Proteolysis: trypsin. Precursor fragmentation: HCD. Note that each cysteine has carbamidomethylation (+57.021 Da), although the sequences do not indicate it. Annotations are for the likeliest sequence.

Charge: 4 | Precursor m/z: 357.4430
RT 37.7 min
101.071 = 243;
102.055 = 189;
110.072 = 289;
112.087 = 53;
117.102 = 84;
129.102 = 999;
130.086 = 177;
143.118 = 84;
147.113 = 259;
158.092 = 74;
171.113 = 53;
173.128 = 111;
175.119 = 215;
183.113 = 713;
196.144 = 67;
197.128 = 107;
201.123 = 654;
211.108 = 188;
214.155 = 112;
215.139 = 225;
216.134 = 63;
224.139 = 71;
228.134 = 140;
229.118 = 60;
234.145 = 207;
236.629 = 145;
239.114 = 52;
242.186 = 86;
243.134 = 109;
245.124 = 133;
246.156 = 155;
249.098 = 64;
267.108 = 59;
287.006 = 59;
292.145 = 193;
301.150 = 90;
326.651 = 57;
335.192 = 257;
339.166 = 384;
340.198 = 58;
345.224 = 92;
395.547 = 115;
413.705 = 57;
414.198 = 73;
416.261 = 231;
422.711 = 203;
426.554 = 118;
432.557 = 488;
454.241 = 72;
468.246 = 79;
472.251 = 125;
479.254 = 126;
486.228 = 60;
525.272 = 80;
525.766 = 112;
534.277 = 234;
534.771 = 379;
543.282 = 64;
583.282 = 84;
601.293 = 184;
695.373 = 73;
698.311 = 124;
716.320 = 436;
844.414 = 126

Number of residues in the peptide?
It has 12 residues.

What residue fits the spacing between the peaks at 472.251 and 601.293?
Measured gap 129.042 versus residue mass 129.043: a match to glutamate (E).

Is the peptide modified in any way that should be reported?
Yes - deamidation on N7.

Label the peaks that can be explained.
y_1 +K at 147.113; y_2 +S at 234.145; y_3 +T at 335.192; y_4 +H at 472.251; y_4^2 at 236.629; y_5 +E at 601.293; y_5^2 at 301.150; y_6 +N[Deamidated] at 716.320; y_7 +K at 844.414; y_7^2 at 422.711; y_8^2 +L at 479.254; y_9^2 +Q at 543.282; y_10^3 +V at 395.547; b_2 +IE at 243.134; y_1-H2O at 129.102; y_1-NH3 at 130.086; y_2-H2O at 216.134; y_4-H2O at 454.241; y_5-H2O at 583.282; y_5-H2O^2 at 292.145; y_6-H2O at 698.311; y_7-H2O^2 at 413.705; y_7-NH3^2 at 414.198; y_9-H2O^2 at 534.277; y_9-NH3^2 at 534.771; a_2 at 215.139; imm Q at 101.071; imm E at 102.055; imm H at 110.072

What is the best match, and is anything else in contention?
IEVQLKN[Deamidated]EHTSK, 0.99

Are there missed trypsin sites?
1: after K6.

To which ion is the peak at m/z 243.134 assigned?
m/z 243.134 represents b_2, namely the first 2 residues (IE), charge 1+.

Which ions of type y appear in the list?
y1, y2, y3, y4, y5, y6, y7, y8, y9 and y10.